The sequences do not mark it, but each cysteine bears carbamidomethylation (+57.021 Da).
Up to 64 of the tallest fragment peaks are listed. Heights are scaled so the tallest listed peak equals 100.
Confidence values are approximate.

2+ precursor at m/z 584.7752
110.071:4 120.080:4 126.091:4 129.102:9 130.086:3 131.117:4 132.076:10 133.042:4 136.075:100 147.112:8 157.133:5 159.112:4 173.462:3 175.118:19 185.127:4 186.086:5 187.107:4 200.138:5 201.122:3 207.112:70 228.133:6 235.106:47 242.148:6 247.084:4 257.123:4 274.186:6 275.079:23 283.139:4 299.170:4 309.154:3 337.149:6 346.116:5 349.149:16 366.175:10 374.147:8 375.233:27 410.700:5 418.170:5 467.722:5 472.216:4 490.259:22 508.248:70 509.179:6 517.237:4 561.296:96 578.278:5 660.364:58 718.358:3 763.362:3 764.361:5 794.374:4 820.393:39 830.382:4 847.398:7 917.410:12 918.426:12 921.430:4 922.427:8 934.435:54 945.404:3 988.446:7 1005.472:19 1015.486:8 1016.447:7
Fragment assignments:
175.118	y1
274.186	y2
375.233	y3
490.259	y4
561.296	y5
660.364	y6
820.393	y7
410.700	y7++
934.435	y8
467.722	y8++
1005.472	y9
235.106	b2
349.149	b3
509.179	b4
917.410	y8-NH3
988.446	y9-NH3
207.112	a2
186.086	internal AN
201.122	internal TV
247.084	internal NC-CO
275.079	internal NC
346.116	internal ANC
374.147	internal NCV
133.042	imm C(cam)
136.075	imm Y
ID: YANCVADTVR
Confidence in the match: confident
PTMs: only the fixed ones | Error: +1.4 ppm | Matched intensity: 71% | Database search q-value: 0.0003 | Neutral mass: 1167.536 Da

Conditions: Sample details: organism: mouse gut microbiome with Escherichia coli spike-in; material: feces peptides spiked with E. coli peptides; treatment: 13C-labeled E. coli peptide spike-in; dose: 50 atom% 13C. The protease here was trypsin. Recorded with HCD fragmentation (instrument: Orbitrap Fusion).